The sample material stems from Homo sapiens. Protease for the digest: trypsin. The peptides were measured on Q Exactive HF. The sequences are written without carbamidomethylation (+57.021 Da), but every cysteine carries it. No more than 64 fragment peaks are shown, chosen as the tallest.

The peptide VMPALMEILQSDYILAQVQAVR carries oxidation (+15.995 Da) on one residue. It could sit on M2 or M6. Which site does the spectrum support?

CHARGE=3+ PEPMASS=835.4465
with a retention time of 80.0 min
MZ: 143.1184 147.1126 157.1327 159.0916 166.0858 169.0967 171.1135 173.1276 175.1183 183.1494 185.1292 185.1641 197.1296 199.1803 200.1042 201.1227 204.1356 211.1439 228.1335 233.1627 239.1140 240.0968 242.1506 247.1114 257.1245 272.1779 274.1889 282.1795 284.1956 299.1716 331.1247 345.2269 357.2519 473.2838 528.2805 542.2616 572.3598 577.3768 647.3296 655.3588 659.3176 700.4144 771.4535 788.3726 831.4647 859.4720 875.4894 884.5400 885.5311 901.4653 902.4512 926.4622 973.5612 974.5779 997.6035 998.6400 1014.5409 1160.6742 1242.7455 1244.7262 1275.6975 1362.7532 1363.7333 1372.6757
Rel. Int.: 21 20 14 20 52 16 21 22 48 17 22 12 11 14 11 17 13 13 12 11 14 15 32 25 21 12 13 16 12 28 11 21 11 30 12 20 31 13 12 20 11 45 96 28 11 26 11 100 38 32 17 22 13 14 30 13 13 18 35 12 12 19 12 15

The modification is located at M2, i.e. VM[Oxidation]PALMEILQSDYILAQVQAVR. The modification must be on M2, not on M6, to fit b_2 at 247.1114 and b_5 at 528.2805.

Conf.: high, 98%
Peak annotations: y_8 884.5400, y_7 771.4535, y_1 175.1183, y_6 700.4144, b_8 901.4653, internal LQ 242.1506, y_5 572.3598, y_4 473.2838, y_9 997.6035, internal AQV 299.1716, b_7 788.3726, b_2 247.1114, internal AL 185.1292, y_3 345.2269, internal AV-CO 143.1184, internal AV 171.1135, y_12 1362.7532, y_10 1160.6742, internal PA 169.0967, internal AL-CO 157.1327, b_9 1014.5409, y_2 274.1889, b_5 528.2805, internal QV 228.1335, y_11 1275.6975, b_6 659.3176, internal AQ 200.1042, internal QSD 331.1247